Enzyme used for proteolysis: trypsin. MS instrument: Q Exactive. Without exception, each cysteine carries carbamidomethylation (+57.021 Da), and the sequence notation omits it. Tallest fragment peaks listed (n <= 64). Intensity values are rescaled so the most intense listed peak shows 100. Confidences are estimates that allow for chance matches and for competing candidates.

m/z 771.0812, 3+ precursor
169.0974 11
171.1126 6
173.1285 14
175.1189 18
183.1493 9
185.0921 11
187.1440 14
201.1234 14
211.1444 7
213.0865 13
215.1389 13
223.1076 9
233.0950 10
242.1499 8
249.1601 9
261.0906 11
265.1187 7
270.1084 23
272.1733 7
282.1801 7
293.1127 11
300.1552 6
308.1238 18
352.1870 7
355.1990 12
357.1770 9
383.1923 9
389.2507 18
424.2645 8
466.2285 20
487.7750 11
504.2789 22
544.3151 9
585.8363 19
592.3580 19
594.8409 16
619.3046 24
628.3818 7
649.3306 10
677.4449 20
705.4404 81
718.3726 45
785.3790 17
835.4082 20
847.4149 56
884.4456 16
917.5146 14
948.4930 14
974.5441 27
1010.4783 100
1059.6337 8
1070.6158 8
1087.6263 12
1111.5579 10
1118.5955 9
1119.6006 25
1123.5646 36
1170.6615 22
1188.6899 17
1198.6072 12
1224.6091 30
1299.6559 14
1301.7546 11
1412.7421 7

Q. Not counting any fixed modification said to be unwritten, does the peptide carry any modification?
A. Negative.

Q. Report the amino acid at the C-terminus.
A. Arginine, written R.

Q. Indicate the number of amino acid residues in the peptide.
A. Its length is 21 residues.

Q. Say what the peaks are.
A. 169.0974 internal PA; 171.1126 internal GL; 175.1189 y1; 183.1493 internal PL-CO; 185.0921 internal PD-CO; 187.1440 internal LT-CO; 211.1444 internal PL; 213.0865 internal PD; 215.1389 internal LT; 265.1187 internal YE-CO; 270.1084 internal PDG; 282.1801 internal LPA; 293.1127 internal YE; 383.1923 internal LPDG; 389.2507 y3; 424.2645 b4; 487.7750 b10++; 504.2789 y4; 544.3151 b11++; 585.8363 b12-H2O++; 592.3580 b6; 594.8409 b12++; 619.3046 y5; 677.4449 a7; 705.4404 b7; 718.3726 y6; 847.4149 y7; 917.5146 b9; 974.5441 b10; 1010.4783 y8; 1059.6337 a11; 1087.6263 b11; 1118.5955 y20-H2O++; 1123.5646 y9; 1170.6615 b12-H2O; 1224.6091 y10; 1301.7546 b13

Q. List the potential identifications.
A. GRPLPALPDGLTLYEVDDTLR (confidence 99%)

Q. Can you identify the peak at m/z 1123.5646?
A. The peak at m/z 1123.5646 comes from y9, that is, the last 9 residues (LYEVDDTLR), charge 1+.